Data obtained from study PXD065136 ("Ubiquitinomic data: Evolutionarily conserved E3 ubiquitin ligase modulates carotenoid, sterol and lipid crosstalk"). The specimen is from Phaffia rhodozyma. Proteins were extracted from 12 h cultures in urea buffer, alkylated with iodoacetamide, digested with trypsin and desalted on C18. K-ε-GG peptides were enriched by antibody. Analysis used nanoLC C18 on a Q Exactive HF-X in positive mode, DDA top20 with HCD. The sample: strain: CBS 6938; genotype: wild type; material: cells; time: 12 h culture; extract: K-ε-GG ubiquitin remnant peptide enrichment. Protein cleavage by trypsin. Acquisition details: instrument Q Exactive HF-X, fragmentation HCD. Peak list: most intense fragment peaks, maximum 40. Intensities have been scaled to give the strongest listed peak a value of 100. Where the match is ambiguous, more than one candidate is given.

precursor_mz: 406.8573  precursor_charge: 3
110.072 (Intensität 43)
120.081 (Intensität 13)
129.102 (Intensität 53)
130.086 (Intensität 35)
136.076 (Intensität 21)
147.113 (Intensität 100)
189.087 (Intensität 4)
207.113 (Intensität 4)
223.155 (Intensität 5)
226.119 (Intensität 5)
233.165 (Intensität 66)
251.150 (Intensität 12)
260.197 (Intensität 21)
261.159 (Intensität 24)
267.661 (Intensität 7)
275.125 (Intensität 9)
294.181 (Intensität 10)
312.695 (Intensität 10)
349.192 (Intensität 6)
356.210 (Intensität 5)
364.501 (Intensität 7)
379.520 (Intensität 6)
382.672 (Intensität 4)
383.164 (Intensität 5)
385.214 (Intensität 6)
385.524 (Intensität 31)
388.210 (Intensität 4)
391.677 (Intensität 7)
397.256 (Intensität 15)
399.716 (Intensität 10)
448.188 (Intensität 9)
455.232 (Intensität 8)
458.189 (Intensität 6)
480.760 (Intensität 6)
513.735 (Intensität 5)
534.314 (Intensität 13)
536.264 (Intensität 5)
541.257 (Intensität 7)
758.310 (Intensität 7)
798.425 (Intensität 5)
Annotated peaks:
* 110.072 = imm. H
* 129.102 = y(1)-18
* 130.086 = y(1)-17
* 136.076 = imm. Y
* 147.113 = y(1)
* 223.155 = internal HL-28
* 251.150 = internal HL
* 260.197 = y(2)
* 267.661 = y(4)^2
* 275.125 = internal HH
* 349.192 = y(5)^2
* 385.524 = precursor-64^3
* 388.210 = internal HHL
* 397.256 = y(3)
* 399.716 = y(6)^2
* 455.232 = y(7)-18^2
* 458.189 = b(5)-64
* 534.314 = y(4)
* 536.264 = y(9)^2
* 758.310 = b(7)-64
* 798.425 = y(6)
Proposed sequence: M(ox)GSETYHHLK
Assignment confidence: 99%
Modifications: oxidation on M1
Calculated mass: 1217.5499 Da
Precursor error: +0.1 ppm
Bond coverage: 7 of 9
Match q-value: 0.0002
From protein: phosphopyruvate hydratase (A0A0F7SMS0)
Observed mass: 1217.550 Da
Order taken from the database: G2-E4